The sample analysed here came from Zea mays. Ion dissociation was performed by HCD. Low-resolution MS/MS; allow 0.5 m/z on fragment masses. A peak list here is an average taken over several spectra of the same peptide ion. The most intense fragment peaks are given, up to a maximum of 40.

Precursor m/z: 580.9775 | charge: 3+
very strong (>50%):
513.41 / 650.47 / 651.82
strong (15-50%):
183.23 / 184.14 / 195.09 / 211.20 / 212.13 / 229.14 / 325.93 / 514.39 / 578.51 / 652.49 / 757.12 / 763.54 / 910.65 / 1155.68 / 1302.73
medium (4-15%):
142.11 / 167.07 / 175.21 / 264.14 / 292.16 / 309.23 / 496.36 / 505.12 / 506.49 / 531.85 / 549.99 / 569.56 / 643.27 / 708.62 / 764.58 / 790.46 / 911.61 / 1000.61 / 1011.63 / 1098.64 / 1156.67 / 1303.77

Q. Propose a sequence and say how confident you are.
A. NNPLFGSTFLHPLQR (prob. 99%)

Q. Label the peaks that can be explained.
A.
mz,ion
175.21,y1+
229.14,b2+
309.23,b3-NH3+
325.93,y5++
496.36,y4-NH3+
505.12,y13+++
506.49,y8++
513.41,y4+
514.39,y4+ 13C
549.99,y9++
569.56,y10-H2O++
578.51,y10++
643.27,b6+
650.47,y5+
651.82,y11++
708.62,y12++
757.12,y13++
763.54,y6+
764.58,y6+ 13C
910.65,y7+
911.61,y7+ 13C
1011.63,y8+
1098.64,y9+
1155.68,y10+
1156.67,y10+ 13C
1302.73,y11+
1303.77,y11+ 13C

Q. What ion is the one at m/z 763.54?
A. At m/z 763.54: y6+, corresponding to the last 6 residues (LHPLQR), charge 1+.

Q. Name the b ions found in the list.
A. b2 and b6.

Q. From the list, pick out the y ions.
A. y1, y4, y5, y6, y7, y8, y9, y10, y11, y12 and y13.